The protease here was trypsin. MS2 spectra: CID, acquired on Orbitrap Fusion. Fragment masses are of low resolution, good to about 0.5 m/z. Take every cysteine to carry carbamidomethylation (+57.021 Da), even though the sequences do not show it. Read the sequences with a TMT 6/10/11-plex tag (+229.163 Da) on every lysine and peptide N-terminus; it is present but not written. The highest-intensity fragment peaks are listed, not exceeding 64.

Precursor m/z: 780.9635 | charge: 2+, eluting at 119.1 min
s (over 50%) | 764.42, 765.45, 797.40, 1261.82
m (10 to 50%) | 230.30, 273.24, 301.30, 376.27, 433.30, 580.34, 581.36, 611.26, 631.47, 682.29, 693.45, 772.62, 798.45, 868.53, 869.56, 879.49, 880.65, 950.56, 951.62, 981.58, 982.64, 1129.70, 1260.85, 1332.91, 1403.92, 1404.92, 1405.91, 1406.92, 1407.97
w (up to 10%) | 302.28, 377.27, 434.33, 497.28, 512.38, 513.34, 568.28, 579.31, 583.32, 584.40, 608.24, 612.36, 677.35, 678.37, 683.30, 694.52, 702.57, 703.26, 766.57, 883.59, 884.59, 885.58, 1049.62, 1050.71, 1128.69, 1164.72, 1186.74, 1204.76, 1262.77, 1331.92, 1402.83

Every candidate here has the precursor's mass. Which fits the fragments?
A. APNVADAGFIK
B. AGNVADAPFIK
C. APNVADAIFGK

APNVADAIFGK (C). The b and y ion matches total 13 for A, 3 for B and 17 for C.

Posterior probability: 99%
Marked peaks:
- y5, 764.42
- b6, 797.40
- y3, 580.34
- b1, 301.30
- y10, 1260.85
- y2, 433.30
- y7, 950.56
- b4, 611.26
- y4, 693.45
- a1, 273.24
- y1, 376.27
- y6, 879.49
- b5, 682.29
- b8, 981.58
- b7, 868.53
- a4, 583.32
- b3, 512.38
- y2 isotope, 434.33
- y4 isotope, 694.52
- b9, 1128.69
- y1 isotope, 377.27
- y8, 1049.62